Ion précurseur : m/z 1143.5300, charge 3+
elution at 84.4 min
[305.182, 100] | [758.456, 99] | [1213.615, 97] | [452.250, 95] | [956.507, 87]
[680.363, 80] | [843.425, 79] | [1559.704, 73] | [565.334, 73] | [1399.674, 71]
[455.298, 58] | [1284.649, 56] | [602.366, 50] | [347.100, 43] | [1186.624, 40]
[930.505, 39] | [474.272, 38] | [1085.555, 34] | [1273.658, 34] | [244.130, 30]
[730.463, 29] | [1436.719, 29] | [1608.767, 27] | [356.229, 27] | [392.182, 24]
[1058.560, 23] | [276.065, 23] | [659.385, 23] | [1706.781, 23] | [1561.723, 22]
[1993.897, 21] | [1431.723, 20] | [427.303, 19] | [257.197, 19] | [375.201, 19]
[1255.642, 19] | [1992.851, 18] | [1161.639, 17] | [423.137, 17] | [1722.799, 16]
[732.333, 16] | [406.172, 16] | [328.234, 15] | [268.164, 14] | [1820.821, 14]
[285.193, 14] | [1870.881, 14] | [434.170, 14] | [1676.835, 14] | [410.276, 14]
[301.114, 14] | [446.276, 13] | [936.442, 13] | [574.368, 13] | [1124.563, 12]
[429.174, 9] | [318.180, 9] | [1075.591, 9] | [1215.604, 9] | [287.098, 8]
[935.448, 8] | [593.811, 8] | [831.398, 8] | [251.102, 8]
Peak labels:
y3 305.182
y4 452.250
y5 565.334
y6 680.363
y7 843.425
y8 956.507
y9 1085.555
y11 1213.615
y12 1284.649
y13 1399.674
y14 1559.704
y15 1706.781
y16 1820.821
y18 1992.851
b2 285.193
b3 356.229
b4 455.298
b5 602.366
b6 659.385
b7 758.456
b9 930.505
b10 1058.560
b11 1186.624
b11(2+) 593.811
b12 1273.658
b13 1436.719
b15 1608.767
b16 1722.799
b17(2+) 935.448
y10-H2O 1124.563
b2-NH3 268.164
b12-H2O 1255.642
a2 257.197
a3 328.234
a4 427.303
a5 574.368
a7 730.463
int SY 251.102
int C(+57.02)D 276.065
int GDN 287.098
int GDQ 301.114
int AVF 318.180
int C(+57.02)DA 347.100
int AVFG 375.201
int LYD 392.182
int FC(+57.02)D 423.137
int GDQQ 429.174
int GDNF 434.170
Interpretation: (+57.02)-KVAVFGVGDQQSYGDNFC(+57.02)DAAGELYDLFSAK (0.60) or K(+57.02)VAVFGVGDQQSYGDNFC(+57.02)DAAGELYDLFSAK (0.10) or another sequence or form (0.30)

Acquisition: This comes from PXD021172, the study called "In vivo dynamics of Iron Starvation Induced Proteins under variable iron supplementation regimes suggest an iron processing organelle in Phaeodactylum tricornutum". Source organism: Phaeodactylum tricornutum. Sample details: material: cells. Enzyme: trypsin. What were the spectra measured on? Q Exactive Plus.